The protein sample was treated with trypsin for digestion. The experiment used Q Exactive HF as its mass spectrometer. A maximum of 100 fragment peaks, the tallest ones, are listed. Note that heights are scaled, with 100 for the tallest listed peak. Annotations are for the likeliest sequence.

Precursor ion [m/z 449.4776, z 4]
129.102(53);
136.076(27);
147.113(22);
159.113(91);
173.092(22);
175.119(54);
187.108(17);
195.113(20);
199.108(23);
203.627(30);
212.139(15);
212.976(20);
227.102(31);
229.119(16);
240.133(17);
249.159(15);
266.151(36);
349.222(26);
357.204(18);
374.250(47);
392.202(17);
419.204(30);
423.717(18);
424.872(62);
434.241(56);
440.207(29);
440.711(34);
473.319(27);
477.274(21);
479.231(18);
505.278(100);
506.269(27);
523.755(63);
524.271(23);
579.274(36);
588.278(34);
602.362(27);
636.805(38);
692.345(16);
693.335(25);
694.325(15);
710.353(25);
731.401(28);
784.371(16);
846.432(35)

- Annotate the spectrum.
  {"175.12": "y1", "195.11": "int(PP)", "199.11": "int(PE-CO)", "227.10": "int(PE)", "229.12": "int(EV)", "240.13": "b2-H2O", "266.15": "int(PPA)", "357.20": "y6-H2O^2+", "374.25": "y3", "423.72": "y7^2+", "424.87": "y11^3+", "434.24": "b4-H2O", "473.32": "y4", "479.23": "y8-H2O^2+", "505.28": "b5-H2O", "506.27": "b5-NH3", "523.76": "y9^2+", "579.27": "y10-H2O^2+", "588.28": "y10^2+", "602.36": "y5", "636.81": "y11^2+", "731.40": "y6", "846.43": "y7"}

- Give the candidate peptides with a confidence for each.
    EKPPAPEAEDEEVAKR (prob. 0.99)

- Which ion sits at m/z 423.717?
  The peak at m/z 423.717 is the ion y7^2+, which here means the last 7 residues (DEEVAKR), charge 2+.

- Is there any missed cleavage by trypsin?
  Missed sites: 1, after K15.

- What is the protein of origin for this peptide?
  Retinol dehydrogenase 13 (RDH13, F6PY02), residues 311 to 326.